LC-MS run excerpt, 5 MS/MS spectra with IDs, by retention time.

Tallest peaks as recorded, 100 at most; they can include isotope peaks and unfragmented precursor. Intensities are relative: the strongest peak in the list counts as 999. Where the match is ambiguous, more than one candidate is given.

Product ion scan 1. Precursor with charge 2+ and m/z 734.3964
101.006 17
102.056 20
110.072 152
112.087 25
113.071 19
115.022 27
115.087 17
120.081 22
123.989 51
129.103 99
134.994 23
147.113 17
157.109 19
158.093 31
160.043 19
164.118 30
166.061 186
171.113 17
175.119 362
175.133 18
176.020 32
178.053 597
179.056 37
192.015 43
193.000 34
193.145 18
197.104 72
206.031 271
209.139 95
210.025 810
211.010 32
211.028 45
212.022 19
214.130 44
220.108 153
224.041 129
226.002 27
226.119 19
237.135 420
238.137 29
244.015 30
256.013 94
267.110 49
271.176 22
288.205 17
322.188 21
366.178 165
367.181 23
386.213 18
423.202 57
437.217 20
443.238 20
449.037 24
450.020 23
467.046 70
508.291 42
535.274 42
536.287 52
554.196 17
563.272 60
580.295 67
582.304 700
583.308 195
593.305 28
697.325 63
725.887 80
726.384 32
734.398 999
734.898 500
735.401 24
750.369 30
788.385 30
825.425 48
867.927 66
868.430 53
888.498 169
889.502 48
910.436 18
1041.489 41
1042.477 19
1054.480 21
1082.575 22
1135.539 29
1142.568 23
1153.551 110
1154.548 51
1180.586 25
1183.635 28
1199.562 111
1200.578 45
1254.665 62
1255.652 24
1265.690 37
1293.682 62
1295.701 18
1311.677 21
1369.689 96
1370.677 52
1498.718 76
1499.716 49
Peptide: GRATGHPSVMSVLR
How sure: confident
Close rivals: none found
Mods: none
Cleavages seen: 7 of 13
Identified fragments:
110.072	imm(H)
112.087	imm(R-NH3)
157.109	y1-H2O
158.093	y1-NH3
175.119	y1
197.104	b2-NH3
214.130	b2
271.176	y2-NH3
288.205	y2
386.213	b4
443.238	b5
563.272	b6-NH3
580.295	b6
725.887	precursor-NH3++
726.384	precursor-NH3++ 13C
734.398	precursor++
734.898	precursor++ 13C
735.401	precursor++ 13C2
888.498	y8
889.502	y8 13C
1082.575	y10
1180.586	b12
1183.635	y11
1254.665	y12
1293.682	b13

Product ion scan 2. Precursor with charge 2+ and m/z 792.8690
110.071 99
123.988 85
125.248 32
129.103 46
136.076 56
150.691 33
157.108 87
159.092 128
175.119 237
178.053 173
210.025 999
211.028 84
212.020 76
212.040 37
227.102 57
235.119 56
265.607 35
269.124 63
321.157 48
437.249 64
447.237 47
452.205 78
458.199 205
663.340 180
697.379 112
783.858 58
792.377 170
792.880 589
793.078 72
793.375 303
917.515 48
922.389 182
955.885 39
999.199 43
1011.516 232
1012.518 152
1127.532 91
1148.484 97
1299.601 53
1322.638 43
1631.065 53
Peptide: ERGDSFTEPEVYR
How sure: fairly confident
Close rivals: none found
Mods: none
Cleavages seen: 5 of 12
Identified fragments:
136.076	imm(Y)
157.108	y1-H2O
175.119	y1
269.124	b2-NH3
321.157	y2-NH3
437.249	y3
458.199	b4
663.340	y5
783.858	precursor-H2O++
922.389	b8
1127.532	y9
1148.484	b10
1299.601	y11

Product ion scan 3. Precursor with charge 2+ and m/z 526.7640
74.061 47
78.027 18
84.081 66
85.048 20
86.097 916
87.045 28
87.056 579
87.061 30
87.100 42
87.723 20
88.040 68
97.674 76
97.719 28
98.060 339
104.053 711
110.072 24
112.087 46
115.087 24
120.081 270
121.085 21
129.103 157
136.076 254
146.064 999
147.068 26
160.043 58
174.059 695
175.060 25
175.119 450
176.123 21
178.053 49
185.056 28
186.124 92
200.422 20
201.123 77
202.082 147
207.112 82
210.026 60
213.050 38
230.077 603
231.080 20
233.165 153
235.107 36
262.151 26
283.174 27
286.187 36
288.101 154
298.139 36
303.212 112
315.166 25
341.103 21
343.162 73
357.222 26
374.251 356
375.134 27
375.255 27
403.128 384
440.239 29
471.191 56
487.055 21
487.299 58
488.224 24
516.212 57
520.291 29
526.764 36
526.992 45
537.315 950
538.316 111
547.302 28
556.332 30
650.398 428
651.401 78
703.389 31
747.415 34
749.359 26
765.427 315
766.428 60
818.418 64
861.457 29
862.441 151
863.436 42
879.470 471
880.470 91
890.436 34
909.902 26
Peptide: [+42.0106]-MNDIYAKR
How sure: confident
Close rivals: none found
Mods: acetylation on the N-terminus
Cleavages seen: 7 of 7
Identified fragments:
84.081	imm(K-NH3)
86.097	imm(L/I)
87.056	imm(N)
88.040	imm(D)
104.053	imm(M)
112.087	imm(R-NH3)
136.076	imm(Y)
146.064	a1
147.068	a1 13C
174.059	b1
175.060	b1 13C
175.119	y1
176.123	y1 13C
202.082	int. ND-CO
207.112	int. YA-CO
230.077	int. ND
231.080	int. ND 13C
235.107	int. YA
286.187	y2-NH3
288.101	b2
303.212	y2
343.162	int. NDI
357.222	y3-NH3
374.251	y3
375.134	a3
375.255	y3 13C
403.128	b3
440.239	y7++
516.212	b4
520.291	y4-NH3
526.764	precursor++
537.315	y4
538.316	y4 13C
650.398	y5
651.401	y5 13C
747.415	y6-H2O
765.427	y6
766.428	y6 13C
861.457	y7-H2O
862.441	y7-NH3
879.470	y7
880.470	y7 13C

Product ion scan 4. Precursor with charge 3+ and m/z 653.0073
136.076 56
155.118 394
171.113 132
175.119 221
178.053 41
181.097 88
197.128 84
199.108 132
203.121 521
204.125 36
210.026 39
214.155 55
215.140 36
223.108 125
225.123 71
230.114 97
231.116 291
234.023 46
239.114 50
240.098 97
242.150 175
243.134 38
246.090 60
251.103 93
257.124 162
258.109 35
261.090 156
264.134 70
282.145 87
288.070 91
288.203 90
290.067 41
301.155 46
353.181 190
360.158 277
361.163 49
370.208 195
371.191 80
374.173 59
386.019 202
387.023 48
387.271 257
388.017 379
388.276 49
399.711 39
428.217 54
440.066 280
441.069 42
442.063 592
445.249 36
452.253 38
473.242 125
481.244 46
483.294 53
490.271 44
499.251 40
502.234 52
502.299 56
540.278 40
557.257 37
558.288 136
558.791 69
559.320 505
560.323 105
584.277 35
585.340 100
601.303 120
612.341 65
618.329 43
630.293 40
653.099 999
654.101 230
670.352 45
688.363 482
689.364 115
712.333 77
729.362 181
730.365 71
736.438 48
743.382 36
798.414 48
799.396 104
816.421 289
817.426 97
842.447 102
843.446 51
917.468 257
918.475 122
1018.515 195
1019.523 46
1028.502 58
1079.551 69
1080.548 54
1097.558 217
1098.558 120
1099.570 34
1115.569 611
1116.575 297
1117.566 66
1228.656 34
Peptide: VMELQQLPTTQEGDVLR
How sure: confident
Close rivals: none found
Mods: none
Cleavages seen: 15 of 16
Identified fragments:
171.113	int. PT-CO
175.119	y1
181.097	int. PT-H2O
199.108	int. PT
203.121	a2
204.125	a2 13C
214.155	int. LQ-CO
215.140	int. EL-CO
225.123	int. EL-H2O
230.114	int. TQ
231.116	b2
240.098	int. QE-H2O
242.150	int. LQ
243.134	int. EL
257.124	int. QQ
258.109	int. QE
261.090	int. ME
288.203	y2
353.181	int. ELQ-H2O
360.158	b3
361.163	b3 13C
370.208	int. LQQ
371.191	int. ELQ
374.173	int. MEL
387.271	y3
388.276	y3 13C
399.711	y7-H2O++
428.217	int. PTTQ
445.249	a4
473.242	b4
483.294	int. LQQL
499.251	int. ELQQ
502.234	int. MELQ
502.299	y4
557.257	int. PTTQE
558.288	y10++
558.791	y10++ 13C
559.320	y5
560.323	y5 13C
584.277	b5-NH3
601.303	b5
670.352	y6-H2O
688.363	y6
689.364	y6 13C
712.333	b6-NH3
729.362	b6
730.365	b6 13C
798.414	y7-H2O
799.396	y7-NH3
816.421	y7
817.426	y7 13C
842.447	b7
843.446	b7 13C
917.468	y8
918.475	y8 13C
1018.515	y9
1019.523	y9 13C
1097.558	y10-H2O
1098.558	y10-H2O 13C
1099.570	y10-H2O 13C2
1115.569	y10
1116.575	y10 13C
1228.656	y11

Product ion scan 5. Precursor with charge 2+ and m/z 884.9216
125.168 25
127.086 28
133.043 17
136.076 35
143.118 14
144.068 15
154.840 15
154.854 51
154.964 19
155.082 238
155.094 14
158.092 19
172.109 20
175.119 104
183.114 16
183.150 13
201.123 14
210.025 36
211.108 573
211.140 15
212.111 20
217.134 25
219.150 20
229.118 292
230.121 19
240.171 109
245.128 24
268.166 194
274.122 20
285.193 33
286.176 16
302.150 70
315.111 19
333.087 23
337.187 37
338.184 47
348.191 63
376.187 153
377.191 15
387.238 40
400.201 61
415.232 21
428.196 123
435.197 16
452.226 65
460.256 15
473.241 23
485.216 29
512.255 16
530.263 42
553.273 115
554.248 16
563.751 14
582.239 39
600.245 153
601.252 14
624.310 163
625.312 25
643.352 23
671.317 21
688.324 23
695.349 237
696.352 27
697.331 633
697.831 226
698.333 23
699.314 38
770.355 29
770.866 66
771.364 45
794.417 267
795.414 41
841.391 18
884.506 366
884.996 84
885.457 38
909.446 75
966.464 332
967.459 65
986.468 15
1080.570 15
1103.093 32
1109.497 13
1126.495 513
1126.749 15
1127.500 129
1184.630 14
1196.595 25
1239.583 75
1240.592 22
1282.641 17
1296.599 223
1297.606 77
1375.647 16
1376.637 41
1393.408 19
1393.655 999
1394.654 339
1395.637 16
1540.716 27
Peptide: [+42.0106]-SVFPGLC[+57.0215]GDVAATNYR
How sure: confident
Close rivals: none found
Mods: acetylation on the N-terminus and carbamidomethylation on C7
Cleavages seen: 14 of 15
Identified fragments:
127.086	int. PG-CO
133.043	imm(C(cam))
136.076	imm(Y)
155.082	int. PG
158.092	y1-NH3
175.119	y1
201.123	a2
211.108	b2-H2O
212.111	b2-H2O 13C
217.134	int. FP-CO
229.118	b2
230.121	b2 13C
245.128	int. FP
268.166	int. PGL
274.122	int. LC[+57.0215]
302.150	int. FPG
333.087	int. C[+57.0215]GD
338.184	y2
348.191	a3
376.187	b3
377.191	b3 13C
415.232	int. FPGL
428.196	int. PGLC[+57.0215]
435.197	y3-NH3
452.226	y3
473.241	b4
485.216	int. PGLC[+57.0215]G
512.255	b5-H2O
530.263	b5
553.273	y4
563.751	y10++
600.245	int. PGLC[+57.0215]GD
601.252	int. PGLC[+57.0215]GD 13C
624.310	y5
625.312	y5 13C
688.324	y13-H2O++
695.349	y6
696.352	y6 13C
697.331	y13++
697.831	y13++ 13C
698.333	y13++ 13C2
770.866	y14++
771.364	y14++ 13C
794.417	y7
795.414	y7 13C
909.446	y8
966.464	y9
967.459	y9 13C
1126.495	y10
1127.500	y10 13C
1239.583	y11
1240.592	y11 13C
1296.599	y12
1297.606	y12 13C
1375.647	y13-H2O
1376.637	y13-NH3
1393.655	y13
1394.654	y13 13C
1540.716	y14

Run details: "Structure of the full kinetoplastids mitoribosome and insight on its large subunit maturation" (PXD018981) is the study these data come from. The study covers Leishmania tarentolae and Trypanosoma cruzi cruzi. Digested with trypsin. Fragmentation was carried out by HCD, with Q Exactive as the instrument.